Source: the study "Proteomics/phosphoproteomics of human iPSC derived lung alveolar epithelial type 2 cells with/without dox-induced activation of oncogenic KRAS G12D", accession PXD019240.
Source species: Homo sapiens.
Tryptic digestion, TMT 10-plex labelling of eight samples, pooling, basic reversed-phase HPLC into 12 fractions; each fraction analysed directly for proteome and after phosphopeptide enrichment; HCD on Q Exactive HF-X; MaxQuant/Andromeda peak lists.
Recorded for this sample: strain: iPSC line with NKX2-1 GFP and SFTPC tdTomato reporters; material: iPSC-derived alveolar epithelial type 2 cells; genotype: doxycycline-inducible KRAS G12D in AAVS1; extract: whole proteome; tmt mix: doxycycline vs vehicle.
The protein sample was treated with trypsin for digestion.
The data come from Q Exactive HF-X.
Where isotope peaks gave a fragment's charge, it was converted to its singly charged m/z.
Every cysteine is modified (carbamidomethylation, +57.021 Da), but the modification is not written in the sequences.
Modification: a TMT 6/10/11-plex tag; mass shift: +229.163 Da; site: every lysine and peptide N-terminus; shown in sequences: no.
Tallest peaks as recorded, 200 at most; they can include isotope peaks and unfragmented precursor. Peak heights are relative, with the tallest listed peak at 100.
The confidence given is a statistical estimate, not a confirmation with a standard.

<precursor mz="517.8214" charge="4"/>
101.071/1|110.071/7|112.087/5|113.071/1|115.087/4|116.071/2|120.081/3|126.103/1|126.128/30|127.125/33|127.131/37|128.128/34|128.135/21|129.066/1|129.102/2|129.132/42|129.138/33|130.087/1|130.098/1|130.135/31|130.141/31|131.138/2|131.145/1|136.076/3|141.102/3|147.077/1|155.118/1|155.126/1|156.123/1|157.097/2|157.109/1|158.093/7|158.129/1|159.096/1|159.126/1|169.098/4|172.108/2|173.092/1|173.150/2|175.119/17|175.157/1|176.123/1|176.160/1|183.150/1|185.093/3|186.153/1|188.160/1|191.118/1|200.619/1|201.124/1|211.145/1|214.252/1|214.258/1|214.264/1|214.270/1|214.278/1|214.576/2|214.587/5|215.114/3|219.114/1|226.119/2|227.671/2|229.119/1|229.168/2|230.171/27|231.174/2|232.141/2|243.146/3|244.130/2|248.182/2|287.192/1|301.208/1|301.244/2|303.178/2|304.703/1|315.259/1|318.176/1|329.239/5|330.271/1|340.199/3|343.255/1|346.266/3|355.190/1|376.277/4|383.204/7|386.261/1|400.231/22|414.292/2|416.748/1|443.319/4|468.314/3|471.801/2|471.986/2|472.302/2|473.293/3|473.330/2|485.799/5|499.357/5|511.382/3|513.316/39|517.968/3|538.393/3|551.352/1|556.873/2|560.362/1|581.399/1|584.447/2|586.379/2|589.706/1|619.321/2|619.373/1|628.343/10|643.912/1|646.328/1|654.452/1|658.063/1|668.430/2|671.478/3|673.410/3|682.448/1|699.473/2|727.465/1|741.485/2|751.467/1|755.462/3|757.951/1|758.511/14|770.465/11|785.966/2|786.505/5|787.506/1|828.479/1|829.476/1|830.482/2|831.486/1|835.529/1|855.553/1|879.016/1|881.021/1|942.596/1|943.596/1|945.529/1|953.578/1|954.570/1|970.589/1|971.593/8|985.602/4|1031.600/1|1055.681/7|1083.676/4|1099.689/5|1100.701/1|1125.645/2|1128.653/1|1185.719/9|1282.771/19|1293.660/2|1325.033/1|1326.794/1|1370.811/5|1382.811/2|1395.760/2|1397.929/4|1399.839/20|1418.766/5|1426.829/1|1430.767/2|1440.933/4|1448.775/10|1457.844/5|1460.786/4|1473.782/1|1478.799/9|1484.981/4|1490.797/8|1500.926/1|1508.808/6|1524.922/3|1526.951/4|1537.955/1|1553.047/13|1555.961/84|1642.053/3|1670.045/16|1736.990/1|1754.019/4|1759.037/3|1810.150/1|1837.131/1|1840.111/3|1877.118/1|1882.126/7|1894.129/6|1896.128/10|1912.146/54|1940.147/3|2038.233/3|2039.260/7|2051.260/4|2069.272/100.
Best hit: VR[+14.0157]LSSPSIKDLPAGR (prob. 85%)
Modified residues: methylation on R2
Intensity explained: 55%
Cleavages seen: 13 of 14
Protein: Host cell factor 1 (HCFC1, P51610)
Neutral mass: 2067.256 Da
Ion assignments: [(1555.961, "b_10"), (129.132, "reporter ion"), (513.316, "y_5"), (127.131, "reporter ion"), (128.128, "reporter ion"), (129.138, "reporter ion"), (127.125, "reporter ion"), (130.135, "reporter ion"), (130.141, "reporter ion"), (126.128, "reporter ion"), (230.171, "whole tag"), (400.231, "y_4"), (128.135, "reporter ion"), (1282.771, "y_10"), (175.119, "y_1"), (758.511, "a_5"), (770.465, "internal PSIKD"), (628.343, "y_6"), (1185.719, "y_9"), (383.204, "y_4-NH3"), (1055.681, "a_8"), (158.093, "y_1-NH3"), (786.505, "b_5"), (329.239, "b_1"), (485.799, "b_7^2"), (499.357, "b_2"), (112.087, "immonium R-NH3"), (1083.676, "b_8"), (985.602, "y_7"), (1440.933, "b_9"), (673.410, "internal SIKD"), (671.478, "a_4"), (215.114, "y_2-NH3"), (586.379, "internal IKD"), (232.141, "y_2"), (584.447, "a_3"), (231.174, "whole tag+i"), (301.244, "a_1"), (699.473, "b_4"), (131.138, "reporter ion"), (226.119, "internal PAG"), (303.178, "y_3"), (1537.955, "b_10-H2O"), (200.619, "y_4^2"), (131.145, "reporter ion"), (943.596, "a_7+i"), (942.596, "a_7"), (787.506, "b_5+i"), (1837.131, "b_13"), (176.123, "y_1+i"), (1877.118, "b_14-NH3"), (157.109, "y_1-H2O"), (682.448, "b_4-NH3"), (970.589, "b_7"), (159.096, "y_1-NH3+i")]